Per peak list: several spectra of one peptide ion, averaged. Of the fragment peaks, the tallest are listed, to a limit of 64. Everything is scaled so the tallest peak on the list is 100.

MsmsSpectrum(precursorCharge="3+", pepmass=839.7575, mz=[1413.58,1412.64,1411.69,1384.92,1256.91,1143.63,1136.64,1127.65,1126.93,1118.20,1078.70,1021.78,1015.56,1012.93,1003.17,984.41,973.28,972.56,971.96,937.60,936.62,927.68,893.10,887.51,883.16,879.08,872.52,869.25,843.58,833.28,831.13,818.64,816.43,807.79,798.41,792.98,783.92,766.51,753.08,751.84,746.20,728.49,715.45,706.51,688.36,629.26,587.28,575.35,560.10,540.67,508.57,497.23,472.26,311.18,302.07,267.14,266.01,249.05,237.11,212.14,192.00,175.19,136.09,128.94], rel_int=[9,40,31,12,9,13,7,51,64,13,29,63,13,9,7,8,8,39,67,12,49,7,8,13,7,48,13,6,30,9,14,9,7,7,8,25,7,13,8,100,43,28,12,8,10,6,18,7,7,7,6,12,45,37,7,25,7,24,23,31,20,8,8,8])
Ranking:
1. YTPNVADATEAQIQQATKDSIPR: confident, 99%
Molecular formula: C107H173N31O39; Intensity explained: 56%; Species: Escherichia coli; Order not shown by the fragments: Y1-T2, S20-P22
Interpreted peaks: y1 at 175.19 | a2 at 237.11 | y4 at 472.26 | y9^2 at 508.57 | b5 at 575.35 | y5 at 587.28 | y6 at 715.45 | y13^2 at 728.49 | b14^2 or y21^3 at 751.84 | y14-18^2 at 783.92 | y14^2 at 792.98 | y7-18 at 798.41 | y7 at 816.43 | y15^2 at 843.58 | y16^2 at 879.08 | y8 at 887.51 | b17-18^2 at 893.10 | y17-18^2 at 927.68 | y17^2 at 936.62 | y18^2 at 971.96 | y9 at 1015.56 | y19^2 at 1021.78 | y20^2 at 1078.70 | y21-18^2 at 1118.20 | y21^2 at 1126.93 | y10 at 1143.63 | y11 at 1256.91 | y12 at 1384.92

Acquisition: The material is from Escherichia coli. The technique used to fragment the peptides was HCD. MS2 resolution: low (0.5 m/z tolerance).